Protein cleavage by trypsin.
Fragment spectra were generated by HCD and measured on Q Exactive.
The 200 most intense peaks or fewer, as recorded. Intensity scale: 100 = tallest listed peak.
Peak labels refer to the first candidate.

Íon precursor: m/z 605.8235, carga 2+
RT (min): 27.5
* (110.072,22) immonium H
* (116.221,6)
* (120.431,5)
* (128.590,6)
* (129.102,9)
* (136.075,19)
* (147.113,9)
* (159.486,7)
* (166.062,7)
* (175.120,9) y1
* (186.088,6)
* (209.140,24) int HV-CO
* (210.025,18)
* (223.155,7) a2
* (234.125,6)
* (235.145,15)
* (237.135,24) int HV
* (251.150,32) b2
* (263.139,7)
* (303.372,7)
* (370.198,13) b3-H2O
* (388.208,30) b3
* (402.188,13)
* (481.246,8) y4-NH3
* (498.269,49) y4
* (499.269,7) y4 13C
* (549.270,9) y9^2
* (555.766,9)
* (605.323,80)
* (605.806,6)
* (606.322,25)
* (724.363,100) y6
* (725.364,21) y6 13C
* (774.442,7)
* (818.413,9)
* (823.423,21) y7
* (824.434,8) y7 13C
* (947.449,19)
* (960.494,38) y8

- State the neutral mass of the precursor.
  Mass (neutral) 1209.632 Da, computed as (m/z − 1.00728) × 2.

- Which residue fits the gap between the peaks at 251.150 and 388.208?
  Peak-to-peak difference 137.058; matches histidine (H), residue mass 137.059.

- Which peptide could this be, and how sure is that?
  LHHVPEPPER
Probability correct: 90%

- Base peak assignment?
  What appears at m/z 724.363 is y6, namely the last 6 residues (PEPPER), charge 1+.

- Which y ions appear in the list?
  y1, y4, y6, y7, y8 and y9.